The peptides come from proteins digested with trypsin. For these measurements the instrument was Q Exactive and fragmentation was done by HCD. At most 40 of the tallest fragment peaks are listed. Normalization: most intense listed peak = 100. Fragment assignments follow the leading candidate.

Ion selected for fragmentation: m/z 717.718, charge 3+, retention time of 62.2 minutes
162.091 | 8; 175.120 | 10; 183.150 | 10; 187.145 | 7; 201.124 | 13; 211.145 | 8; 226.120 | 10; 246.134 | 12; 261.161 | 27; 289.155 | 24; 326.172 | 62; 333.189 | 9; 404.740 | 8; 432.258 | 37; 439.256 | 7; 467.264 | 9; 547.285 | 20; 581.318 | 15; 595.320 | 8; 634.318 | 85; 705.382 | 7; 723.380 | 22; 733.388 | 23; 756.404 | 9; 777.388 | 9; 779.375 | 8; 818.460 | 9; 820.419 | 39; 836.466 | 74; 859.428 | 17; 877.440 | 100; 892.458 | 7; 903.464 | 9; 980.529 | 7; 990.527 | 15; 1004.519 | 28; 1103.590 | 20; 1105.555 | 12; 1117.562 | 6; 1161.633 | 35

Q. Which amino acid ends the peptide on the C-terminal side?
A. R, arginine.

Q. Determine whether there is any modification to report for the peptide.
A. No modification to report.

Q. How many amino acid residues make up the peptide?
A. Number of residues: 21.

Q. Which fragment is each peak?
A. y1+ (175.120), y3+ (333.189), y4+ (432.258), y5+ (547.285), y6+ (634.318), y7+ (733.388), y8+ (820.419), y9+ (877.440), y10+ (990.527), y11+ (1105.555), b6+ (595.320), b7+ (723.380), b8+ (836.466), b9++ (467.264), b11+ (1161.633), b11++ (581.318), y9-H2O+ (859.428), b8-H2O+ (818.460), int(LP-CO) (183.150), int(SL) (201.124), int(LP) (211.145), int(PLD) (326.172), int(LPLD) (439.256)

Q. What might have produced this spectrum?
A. SGSLLHQLPLDIGSVSDVSAR (0.99)